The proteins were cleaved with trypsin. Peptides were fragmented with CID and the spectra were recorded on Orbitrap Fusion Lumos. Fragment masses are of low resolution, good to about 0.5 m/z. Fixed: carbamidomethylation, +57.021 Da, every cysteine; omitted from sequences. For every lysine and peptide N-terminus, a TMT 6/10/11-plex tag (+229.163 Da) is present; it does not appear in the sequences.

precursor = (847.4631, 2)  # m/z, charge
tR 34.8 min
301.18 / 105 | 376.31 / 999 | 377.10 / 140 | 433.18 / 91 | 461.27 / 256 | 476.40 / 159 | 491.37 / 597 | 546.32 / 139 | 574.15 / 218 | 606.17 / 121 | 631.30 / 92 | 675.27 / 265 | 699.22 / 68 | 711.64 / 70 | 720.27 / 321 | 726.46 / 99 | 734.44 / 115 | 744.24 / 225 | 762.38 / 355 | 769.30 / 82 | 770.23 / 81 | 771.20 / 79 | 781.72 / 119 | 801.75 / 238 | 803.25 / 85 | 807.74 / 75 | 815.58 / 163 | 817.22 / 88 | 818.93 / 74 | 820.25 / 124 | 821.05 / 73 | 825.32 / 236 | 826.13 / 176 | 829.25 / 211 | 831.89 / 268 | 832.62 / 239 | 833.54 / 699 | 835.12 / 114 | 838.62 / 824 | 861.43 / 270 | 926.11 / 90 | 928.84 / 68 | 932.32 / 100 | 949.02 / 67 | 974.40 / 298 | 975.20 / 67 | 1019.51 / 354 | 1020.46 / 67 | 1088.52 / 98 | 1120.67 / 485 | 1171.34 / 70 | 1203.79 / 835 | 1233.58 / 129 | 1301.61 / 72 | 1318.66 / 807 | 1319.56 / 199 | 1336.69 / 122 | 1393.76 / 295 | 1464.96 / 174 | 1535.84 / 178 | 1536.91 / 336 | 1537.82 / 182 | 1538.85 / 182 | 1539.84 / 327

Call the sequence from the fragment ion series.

The precursor has m/z 847.4631 and charge 2+, which gives a neutral mass of 1692.912 Da.

y series, read from the C-terminus, beginning at water plus a proton (19.018):
y1 376.31: +357.29 = K(+229.16)
y2 491.37: +115.06 = D
y3 606.17: +114.80 = D
y4 720.27: +114.10 = N
y5 833.54: +113.27 = L/I
y6 932.32: +98.78 = V
y7 1019.51: +87.19 = S
y8 1120.67: +101.16 = T
y9 1233.58: +112.91 = L/I
y10 1393.76: +160.18 = C(+57.02)
Last y ion to MH+: 300.16 = A with the terminal +229.16

b-ion series, N-terminus onward, starting at 1.007 (a proton):
b1 301.18: +300.17 = A with the terminal +229.16
b2 461.27: +160.09 = C(+57.02)
b3 574.15: +112.88 = L/I
b4 675.27: +101.12 = T
b5 762.38: +87.11 = S
b6 861.43: +99.05 = V
b7 974.40: +112.97 = L/I
b8 1088.52: +114.12 = N
b9 1203.79: +115.27 = D
b10 1318.66: +114.87 = D
(MH+ - H2O) less the final b ion: 357.25 = K(+229.16)

The match is the peptide ACLTSVLNDDK. Its calculated mass is 1692.912 Da. Caveat: nothing in these steps tells L from I.

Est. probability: 99%
Explained peaks:
376.31	y1
1203.79	b9
838.62	precursor-H2O²⁺
1318.66	b10
833.54	y5
491.37	y2
1120.67	y8
762.38	b5
1019.51	y7
720.27	y4
974.40	b7
1393.76	y10
861.43	b6
675.27	b4
461.27	b2
574.15	b3
1319.56	b10 iso1
546.32	a3
1233.58	y9
606.17	y3
734.44	a5
301.18	b1
932.32	y6
1088.52	b8
433.18	a2
1301.61	b10-NH3
975.20	b7 iso1
1020.46	y7 iso1